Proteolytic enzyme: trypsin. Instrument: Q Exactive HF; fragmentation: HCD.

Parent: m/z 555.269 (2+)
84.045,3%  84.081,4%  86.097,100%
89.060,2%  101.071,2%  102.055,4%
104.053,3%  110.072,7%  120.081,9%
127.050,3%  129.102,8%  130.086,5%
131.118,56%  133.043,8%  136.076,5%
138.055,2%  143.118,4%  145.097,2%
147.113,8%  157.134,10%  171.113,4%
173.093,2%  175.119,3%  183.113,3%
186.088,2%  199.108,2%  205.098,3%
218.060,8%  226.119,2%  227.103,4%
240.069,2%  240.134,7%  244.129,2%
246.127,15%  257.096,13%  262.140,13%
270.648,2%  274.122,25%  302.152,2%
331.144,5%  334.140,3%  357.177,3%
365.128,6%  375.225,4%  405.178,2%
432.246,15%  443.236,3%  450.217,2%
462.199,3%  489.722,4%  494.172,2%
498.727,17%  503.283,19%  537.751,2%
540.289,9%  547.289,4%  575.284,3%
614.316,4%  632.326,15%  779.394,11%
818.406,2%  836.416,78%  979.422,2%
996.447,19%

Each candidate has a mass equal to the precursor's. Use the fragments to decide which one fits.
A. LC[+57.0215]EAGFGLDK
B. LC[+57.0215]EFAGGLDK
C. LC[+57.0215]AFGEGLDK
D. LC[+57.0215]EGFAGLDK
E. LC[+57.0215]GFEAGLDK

Answer E: LC[+57.0215]GFEAGLDK.

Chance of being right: 99%
Explained peaks:
* 147.11 = y1 +K
* 262.14 = y2 +D
* 375.23 = y3 +L
* 432.25 = y4 +G
* 503.28 = y5 +A
* 632.33 = y6 +E
* 779.39 = y7 +F
* 836.42 = y8 +G
* 996.45 = y9 +C[+57.0215]
* 498.73 = y9++
* 274.12 = b2 +LC[+57.0215]
* 331.14 = b3 +G
* 129.10 = y1-H2O
* 130.09 = y1-NH3
* 244.13 = y2-H2O
* 614.32 = y6-H2O
* 818.41 = y8-H2O
* 979.42 = y9-NH3
* 489.72 = y9-H2O++
* 246.13 = a2
* 143.12 = int GL-CO
* 171.11 = int GL
* 205.10 = int GF
* 218.06 = int C[+57.0215]G
* 334.14 = int GFE
* 357.18 = int AGLD
* 365.13 = int C[+57.0215]GF
* 405.18 = int GFEA
* 494.17 = int C[+57.0215]GFE
* 84.05 = imm. E-H2O
* 84.08 = imm. K-NH3
* 86.10 = imm. L/I
* 102.06 = imm. E
* 120.08 = imm. F
* 133.04 = imm. C(cam)